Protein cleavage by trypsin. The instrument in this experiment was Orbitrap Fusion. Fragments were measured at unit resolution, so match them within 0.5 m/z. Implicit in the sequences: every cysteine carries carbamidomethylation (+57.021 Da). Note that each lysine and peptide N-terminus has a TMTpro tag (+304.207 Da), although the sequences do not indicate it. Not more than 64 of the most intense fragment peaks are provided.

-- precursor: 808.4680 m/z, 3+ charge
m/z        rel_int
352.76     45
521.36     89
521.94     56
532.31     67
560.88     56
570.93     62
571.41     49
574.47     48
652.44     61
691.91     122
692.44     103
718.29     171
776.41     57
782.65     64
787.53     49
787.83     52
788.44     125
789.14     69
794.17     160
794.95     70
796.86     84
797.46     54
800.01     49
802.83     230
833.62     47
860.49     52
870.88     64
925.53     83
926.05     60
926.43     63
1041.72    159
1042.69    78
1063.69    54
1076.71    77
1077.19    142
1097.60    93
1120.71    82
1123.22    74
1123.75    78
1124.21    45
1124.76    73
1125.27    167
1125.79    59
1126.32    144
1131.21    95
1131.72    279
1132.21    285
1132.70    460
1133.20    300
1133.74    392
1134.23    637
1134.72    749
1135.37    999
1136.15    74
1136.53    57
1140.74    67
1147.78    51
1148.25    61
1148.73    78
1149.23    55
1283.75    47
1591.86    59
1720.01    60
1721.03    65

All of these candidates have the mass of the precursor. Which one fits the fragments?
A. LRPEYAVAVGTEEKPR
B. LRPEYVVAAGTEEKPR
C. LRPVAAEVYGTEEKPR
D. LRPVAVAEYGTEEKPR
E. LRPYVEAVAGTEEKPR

LRPVAAEVYGTEEKPR, labeled C.

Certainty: 0.99
What each peak is: {"parent-H2O+++": 802.83, "b14+++": 718.29, "b15++": 1125.27, "b7": 1041.72, "y9++": 691.91, "b7++": 521.36, "y14++": 925.53, "y7": 1120.71, "b7 iso1": 1042.69, "b8-NH3": 1123.75, "b14++": 1076.71, "y6++": 532.31, "b8": 1140.74, "b13 iso1": 1721.03, "b8++": 570.93, "b9++": 652.44, "b13": 1720.01, "y7++": 560.88, "y6": 1063.69, "b13++": 860.49, "b2": 574.47, "y4": 833.62, "y8": 1283.75, "y3++": 352.76}